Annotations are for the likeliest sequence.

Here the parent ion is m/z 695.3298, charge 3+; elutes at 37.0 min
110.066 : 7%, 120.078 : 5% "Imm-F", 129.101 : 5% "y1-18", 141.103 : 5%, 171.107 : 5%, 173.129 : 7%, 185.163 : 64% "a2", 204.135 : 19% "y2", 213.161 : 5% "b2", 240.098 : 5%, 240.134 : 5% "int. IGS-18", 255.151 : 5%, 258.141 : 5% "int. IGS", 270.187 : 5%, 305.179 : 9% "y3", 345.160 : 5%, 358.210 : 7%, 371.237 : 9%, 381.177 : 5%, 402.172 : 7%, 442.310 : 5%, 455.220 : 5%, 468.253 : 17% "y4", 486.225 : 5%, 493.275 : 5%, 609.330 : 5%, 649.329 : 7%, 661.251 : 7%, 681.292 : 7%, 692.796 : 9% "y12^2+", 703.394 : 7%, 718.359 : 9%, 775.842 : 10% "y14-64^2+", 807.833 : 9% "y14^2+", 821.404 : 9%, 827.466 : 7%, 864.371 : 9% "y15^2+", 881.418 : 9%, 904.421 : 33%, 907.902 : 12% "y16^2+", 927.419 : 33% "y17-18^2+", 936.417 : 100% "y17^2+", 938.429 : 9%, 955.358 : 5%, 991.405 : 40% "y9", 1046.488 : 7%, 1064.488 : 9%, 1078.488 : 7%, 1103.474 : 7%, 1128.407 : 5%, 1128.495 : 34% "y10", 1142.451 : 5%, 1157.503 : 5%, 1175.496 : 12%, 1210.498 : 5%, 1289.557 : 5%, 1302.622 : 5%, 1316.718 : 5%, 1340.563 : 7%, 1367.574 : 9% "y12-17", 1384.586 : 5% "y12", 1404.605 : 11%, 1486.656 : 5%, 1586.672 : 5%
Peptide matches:
- VIGSLTEQQHGGFM(+15.99)DYTGK 0.99
PTMs: oxidation on M14; Molecular formula: C90H138N24O31S; Theoretical neutral mass: 2082.9681 Da; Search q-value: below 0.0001; Neutral mass: 2082.968 Da

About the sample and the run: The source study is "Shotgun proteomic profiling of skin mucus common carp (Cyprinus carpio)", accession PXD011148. Source organism: Cyprinus carpio. The sample: material: skin mucus; treatment: Ichthyophthirius multifiliis exposure by cohabitation; time: 9 days post-exposure; group: exposed 9 days. Protein digestion was performed with trypsin. The measurements were made on TripleTOF 5600.